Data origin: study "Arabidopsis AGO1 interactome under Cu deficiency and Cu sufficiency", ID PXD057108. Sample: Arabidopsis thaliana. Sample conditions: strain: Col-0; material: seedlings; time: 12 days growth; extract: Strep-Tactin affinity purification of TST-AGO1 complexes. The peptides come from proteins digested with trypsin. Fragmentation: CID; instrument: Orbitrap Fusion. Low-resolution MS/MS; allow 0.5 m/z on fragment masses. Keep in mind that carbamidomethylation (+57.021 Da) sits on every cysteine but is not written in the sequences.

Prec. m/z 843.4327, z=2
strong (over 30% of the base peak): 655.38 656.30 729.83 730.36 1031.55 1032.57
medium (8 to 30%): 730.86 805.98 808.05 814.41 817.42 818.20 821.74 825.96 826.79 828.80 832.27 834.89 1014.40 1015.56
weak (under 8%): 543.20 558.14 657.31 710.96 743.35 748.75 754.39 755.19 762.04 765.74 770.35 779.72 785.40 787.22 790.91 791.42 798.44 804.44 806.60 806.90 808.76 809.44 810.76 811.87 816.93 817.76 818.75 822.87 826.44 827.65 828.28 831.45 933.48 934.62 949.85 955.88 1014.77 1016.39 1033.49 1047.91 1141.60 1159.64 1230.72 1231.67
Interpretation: LNPMAEEFVPPSLNK
How sure: firm, 99%
Could also be: n/a
Formula: C76H120N18O23S; Monoisotopic mass: 1684.8494 Da; Mass error: +0.8 ppm; Cleavages seen: 6 of 14; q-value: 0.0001; Measured neutral mass: 1684.851 Da
Peak assignments: 655.38 [y6]; 1031.55 [b9]; 729.83 [y13++]; 1014.40 [b9-NH3]; 754.39 [y7]; 785.40 [b7]; 1159.64 [y10]; 1141.60 [y10-H2O]; 1230.72 [y11]